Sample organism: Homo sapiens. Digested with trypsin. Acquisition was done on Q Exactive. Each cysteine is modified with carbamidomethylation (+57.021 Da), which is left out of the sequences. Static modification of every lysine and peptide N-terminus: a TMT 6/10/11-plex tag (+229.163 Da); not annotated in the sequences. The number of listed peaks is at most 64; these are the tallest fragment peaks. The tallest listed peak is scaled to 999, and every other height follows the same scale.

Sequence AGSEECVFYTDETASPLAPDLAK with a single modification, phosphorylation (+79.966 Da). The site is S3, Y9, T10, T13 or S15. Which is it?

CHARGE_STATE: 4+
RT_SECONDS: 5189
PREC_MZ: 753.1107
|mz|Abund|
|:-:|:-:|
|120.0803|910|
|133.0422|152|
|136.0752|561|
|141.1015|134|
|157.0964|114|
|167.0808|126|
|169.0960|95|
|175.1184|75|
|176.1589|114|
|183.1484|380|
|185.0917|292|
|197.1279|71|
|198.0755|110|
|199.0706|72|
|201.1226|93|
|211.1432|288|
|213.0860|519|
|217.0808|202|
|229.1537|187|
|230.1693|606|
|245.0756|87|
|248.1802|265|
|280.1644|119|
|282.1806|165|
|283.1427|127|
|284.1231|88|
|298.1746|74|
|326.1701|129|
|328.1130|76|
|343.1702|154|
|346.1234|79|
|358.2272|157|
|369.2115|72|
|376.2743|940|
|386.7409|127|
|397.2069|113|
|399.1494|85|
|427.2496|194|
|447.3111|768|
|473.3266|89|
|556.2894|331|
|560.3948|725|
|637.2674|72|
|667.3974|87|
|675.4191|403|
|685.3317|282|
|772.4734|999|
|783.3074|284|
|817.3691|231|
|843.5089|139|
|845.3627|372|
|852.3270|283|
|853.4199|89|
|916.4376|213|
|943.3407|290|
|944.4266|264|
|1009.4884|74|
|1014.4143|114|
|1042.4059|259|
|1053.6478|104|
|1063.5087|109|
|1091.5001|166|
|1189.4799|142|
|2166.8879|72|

A fit to b(5) at 783.3074, b(6) at 943.3407 and b(7) at 1042.4059 is obtained with S3 and not with Y9. ion(s): b(5) at 783.3074, b(6) at 943.3407 and b(7) at 1042.4059 | fits: S3 | does not fit: T10. The site that agrees with b(5) at 783.3074, b(6) at 943.3407 and b(7) at 1042.4059 is S3 and not T13. The peptide is AGS[Phospho]EECVFYTDETASPLAPDLAK, with the modification on S3.

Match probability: 0.99
Explained peaks: 120.0803 = F immonium | 133.0422 = C(cam) immonium | 136.0752 = Y immonium | 141.1015 = AP-CO internal | 157.0964 = SP-CO internal | 167.0808 = SP-H2O internal | 169.0960 = AP internal | 183.1484 = PL-CO internal | 185.0917 = SP internal | 199.0706 = TD-H2O internal | 211.1432 = PL internal | 213.0860 = PD internal | 217.0808 = TD internal | 230.1693 = tag ion | 245.0756 = DE internal | 280.1644 = SPL-H2O internal | 282.1806 = PLA internal | 284.1231 = APD internal | 298.1746 = SPL internal | 326.1701 = PDL internal | 328.1130 = TDE-H2O internal | 346.1234 = TDE internal | 358.2272 = b(2) | 369.2115 = ASPL internal | 376.2743 = y(1) | 386.7409 = y(5) 2+ | 397.2069 = LAPD internal | 427.2496 = b(3)-H3PO4 | 447.3111 = y(2) | 556.2894 = b(4)-H3PO4 | 560.3948 = y(3) | 675.4191 = y(4) | 685.3317 = b(5)-H3PO4 | 772.4734 = y(5) | 783.3074 = b(5) | 843.5089 = y(6) | 845.3627 = b(6)-H3PO4 | 943.3407 = b(6) | 944.4266 = b(7)-H3PO4 | 1014.4143 = a(7) | 1042.4059 = b(7) | 1053.6478 = y(8) | 1091.5001 = b(8)-H3PO4 | 1189.4799 = b(8) | 2166.8879 = b(17)